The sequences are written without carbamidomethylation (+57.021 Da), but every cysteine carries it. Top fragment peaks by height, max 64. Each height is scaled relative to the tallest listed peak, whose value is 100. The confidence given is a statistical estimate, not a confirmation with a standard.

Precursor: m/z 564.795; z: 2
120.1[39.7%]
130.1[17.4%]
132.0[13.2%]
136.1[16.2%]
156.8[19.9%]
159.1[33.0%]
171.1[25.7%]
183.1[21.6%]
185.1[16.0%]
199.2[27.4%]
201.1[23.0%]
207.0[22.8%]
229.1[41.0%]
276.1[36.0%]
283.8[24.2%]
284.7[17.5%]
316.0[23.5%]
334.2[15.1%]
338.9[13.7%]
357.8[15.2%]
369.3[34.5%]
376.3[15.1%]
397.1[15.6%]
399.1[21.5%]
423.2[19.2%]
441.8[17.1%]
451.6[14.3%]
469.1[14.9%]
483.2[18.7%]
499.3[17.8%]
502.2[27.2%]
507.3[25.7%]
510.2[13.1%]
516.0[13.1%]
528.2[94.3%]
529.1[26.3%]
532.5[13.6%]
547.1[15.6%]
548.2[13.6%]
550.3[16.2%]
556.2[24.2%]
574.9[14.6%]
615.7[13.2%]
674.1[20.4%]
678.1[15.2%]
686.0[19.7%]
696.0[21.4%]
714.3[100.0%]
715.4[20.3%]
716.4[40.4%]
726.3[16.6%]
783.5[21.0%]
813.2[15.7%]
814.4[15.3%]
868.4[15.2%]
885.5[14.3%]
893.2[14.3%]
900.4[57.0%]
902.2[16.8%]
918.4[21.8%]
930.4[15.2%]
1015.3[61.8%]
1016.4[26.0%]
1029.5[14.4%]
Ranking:
#1 IDSVWPFEK[+8.0142] - near certain, 99%
Chemical formula: C48[13C]6H77N9[15N]2O15
Monoisotopic mass: 1127.5743 Da
Intensity explained: 38%
Bonds covered: 5 of 8
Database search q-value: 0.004
Observed mass: 1127.575 Da
Order taken from the database: P6-K9
Fragment matches: 120.1 -> immonium F, 159.1 -> immonium W, 201.1 -> a(2), 229.1 -> b(2), 316.0 -> b(3), 397.1 -> b(4)-H2O, 510.2 -> y(4)-H2O, 528.2 -> y(4), 529.1 -> y(4)+i, 714.3 -> y(5), 715.4 -> y(5)+i, 900.4 -> y(7), 1015.3 -> y(8), 1016.4 -> y(8)+i

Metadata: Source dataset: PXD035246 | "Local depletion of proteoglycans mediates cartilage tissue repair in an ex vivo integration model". Sample source (organism): Sus scrofa domesticus. Sample details: material: articular cartilage explant; medium: SILAC DMEM with 10% dialyzed FBS, heavy arginine and lysine. The protein sample was treated with trypsin for digestion. Recorded with HCD fragmentation (instrument: Orbitrap Fusion Lumos). Low-resolution MS/MS; allow 0.5 m/z on fragment masses.